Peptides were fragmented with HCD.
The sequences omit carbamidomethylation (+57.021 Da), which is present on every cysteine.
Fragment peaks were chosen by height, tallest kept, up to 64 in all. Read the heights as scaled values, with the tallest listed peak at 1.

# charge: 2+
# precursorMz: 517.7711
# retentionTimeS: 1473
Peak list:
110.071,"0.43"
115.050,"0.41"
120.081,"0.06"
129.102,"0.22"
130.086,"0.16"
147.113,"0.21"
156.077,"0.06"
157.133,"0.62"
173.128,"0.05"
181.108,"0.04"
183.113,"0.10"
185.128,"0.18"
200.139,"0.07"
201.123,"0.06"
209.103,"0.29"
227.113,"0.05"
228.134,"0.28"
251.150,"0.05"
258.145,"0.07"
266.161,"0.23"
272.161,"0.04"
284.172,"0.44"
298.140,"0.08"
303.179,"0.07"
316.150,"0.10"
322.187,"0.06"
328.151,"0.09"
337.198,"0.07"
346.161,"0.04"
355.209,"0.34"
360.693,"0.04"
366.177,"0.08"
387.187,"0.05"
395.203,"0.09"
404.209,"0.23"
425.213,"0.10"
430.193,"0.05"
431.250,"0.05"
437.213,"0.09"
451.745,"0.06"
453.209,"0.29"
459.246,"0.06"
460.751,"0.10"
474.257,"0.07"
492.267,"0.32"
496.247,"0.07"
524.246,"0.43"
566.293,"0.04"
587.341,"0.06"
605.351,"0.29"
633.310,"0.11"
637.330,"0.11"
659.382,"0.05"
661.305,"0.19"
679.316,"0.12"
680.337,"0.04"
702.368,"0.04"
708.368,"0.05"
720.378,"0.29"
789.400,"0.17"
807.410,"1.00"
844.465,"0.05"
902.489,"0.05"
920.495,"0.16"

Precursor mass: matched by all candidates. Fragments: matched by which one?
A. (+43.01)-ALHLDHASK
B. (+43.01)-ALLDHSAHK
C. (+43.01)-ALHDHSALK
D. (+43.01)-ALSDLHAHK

The answer is D. Totals of matched b and y ions: 7 for A, 10 for B, 7 for C and 16 for D.

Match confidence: very strong
Peak annotations: 110.071 (imm. H); 115.050 (b1); 129.102 (y1-H2O); 130.086 (y1-NH3); 147.113 (y1); 173.128 (LS-CO internal); 181.108 (HA-CO internal); 183.113 (LS-H2O internal); 200.139 (a2); 201.123 (LS internal); 209.103 (HA internal); 228.134 (b2); 251.150 (LH internal); 266.161 (y2-H2O); 284.172 (y2); 298.140 (LSD-H2O internal); 303.179 (y5 2+); 316.150 (LSD internal); 322.187 (LHA internal); 337.198 (y3-H2O); 346.161 (HAH internal); 355.209 (y3); 360.693 (y6 2+); 366.177 (DLH internal); 395.203 (y7-H2O 2+); 404.209 (y7 2+); 430.193 (b4); 437.213 (DLHA internal); 451.745 (y8-H2O 2+); 453.209 (SDLH internal); 459.246 (LHAH internal); 460.751 (y8 2+); 474.257 (y4-H2O); 492.267 (y4); 605.351 (y5); 680.337 (b6); 702.368 (y6-H2O); 720.378 (y6); 789.400 (y7-H2O); 807.410 (y7); 902.489 (y8-H2O); 920.495 (y8)